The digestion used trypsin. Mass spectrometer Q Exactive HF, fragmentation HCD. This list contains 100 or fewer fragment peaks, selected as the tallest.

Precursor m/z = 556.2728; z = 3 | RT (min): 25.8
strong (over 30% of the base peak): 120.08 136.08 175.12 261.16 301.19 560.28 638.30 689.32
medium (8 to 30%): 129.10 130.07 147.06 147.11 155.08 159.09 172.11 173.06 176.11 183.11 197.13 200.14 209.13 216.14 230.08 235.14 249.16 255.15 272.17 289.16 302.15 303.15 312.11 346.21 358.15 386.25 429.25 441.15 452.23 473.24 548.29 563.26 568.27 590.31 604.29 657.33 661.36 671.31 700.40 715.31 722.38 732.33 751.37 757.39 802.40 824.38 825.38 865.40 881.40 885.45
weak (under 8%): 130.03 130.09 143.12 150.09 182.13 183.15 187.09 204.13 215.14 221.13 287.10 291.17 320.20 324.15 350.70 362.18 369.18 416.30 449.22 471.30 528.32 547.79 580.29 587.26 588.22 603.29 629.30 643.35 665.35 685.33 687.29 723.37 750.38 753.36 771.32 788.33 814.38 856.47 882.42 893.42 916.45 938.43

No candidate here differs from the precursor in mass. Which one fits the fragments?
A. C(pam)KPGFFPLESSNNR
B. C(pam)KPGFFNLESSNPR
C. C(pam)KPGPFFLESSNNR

B, which is C(pam)KPGFFNLESSNPR. How many b and y ions match? 6 for A, 11 for B and 3 for C.

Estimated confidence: 0.99
Peak labels: 120.08 (Imm-F), 147.06 (a1), 175.12 (y1), 255.15 (y2-NH3), 272.17 (y2), 302.15 (PGF internal), 303.15 (b2), 369.18 (y3-NH3), 449.22 (PGFF internal), 473.24 (y4), 560.28 (y5), 563.26 (PGFFN internal), 587.26 (b5-NH3), 604.29 (b5), 671.31 (y6-H2O), 689.32 (y6), 751.37 (b6), 802.40 (y7), 865.40 (b7), 916.45 (y8)